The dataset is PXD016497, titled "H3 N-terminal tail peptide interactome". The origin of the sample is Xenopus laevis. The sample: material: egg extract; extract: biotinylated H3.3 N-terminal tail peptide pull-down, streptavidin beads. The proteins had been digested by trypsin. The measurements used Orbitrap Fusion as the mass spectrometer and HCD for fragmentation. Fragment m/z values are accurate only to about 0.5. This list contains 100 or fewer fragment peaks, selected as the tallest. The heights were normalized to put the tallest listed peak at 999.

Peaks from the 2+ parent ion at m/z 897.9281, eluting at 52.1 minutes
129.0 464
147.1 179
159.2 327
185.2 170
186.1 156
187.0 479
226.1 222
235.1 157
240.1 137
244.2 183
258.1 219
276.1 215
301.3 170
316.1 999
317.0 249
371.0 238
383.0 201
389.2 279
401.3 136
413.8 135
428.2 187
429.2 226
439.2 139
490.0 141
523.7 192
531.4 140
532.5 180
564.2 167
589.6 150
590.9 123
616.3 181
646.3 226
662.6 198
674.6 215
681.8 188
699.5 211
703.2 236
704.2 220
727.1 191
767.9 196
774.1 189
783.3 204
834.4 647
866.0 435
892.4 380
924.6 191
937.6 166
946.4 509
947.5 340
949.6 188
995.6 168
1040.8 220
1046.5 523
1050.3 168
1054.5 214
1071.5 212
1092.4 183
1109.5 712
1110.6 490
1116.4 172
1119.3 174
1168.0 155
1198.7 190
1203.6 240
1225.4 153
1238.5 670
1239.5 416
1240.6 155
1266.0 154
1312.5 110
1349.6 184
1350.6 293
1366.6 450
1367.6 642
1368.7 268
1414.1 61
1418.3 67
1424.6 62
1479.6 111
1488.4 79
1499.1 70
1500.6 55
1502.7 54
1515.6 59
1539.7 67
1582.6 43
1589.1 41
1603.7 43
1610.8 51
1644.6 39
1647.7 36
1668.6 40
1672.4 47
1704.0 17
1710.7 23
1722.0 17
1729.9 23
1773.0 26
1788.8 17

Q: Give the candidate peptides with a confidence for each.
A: DAEIQEYQDSGAVLTR
Confidence in the match: 99%
Alternative assignments: none in contention

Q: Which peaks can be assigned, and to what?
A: 316.1 b3; 1109.5 y10; 1238.5 y11; 946.4 y9; 1110.6 y10 M+1; 187.0 b2; 1366.6 y12; 1239.5 y11 M+1; 947.5 y9 M+1; 159.2 a2; 389.2 y3; 703.2 y7; 429.2 b4; 258.1 y2-H2O; 276.1 y2; 1349.6 y12-NH3; 1092.4 b9; 616.3 y6; 1479.6 y13; 1502.7 b14-NH3; 1603.7 b15-NH3

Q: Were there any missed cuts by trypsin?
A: No missed sites.

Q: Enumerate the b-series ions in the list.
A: b2, b3, b4 and b9.

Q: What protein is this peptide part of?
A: Non-homologous end-joining factor 1 (nhej1.S, A0A1L8ENT6), residues 157 to 172; it is shared, with other genes numbering 1.

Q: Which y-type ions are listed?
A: y2, y3, y6, y7, y9, y10, y11, y12 and y13.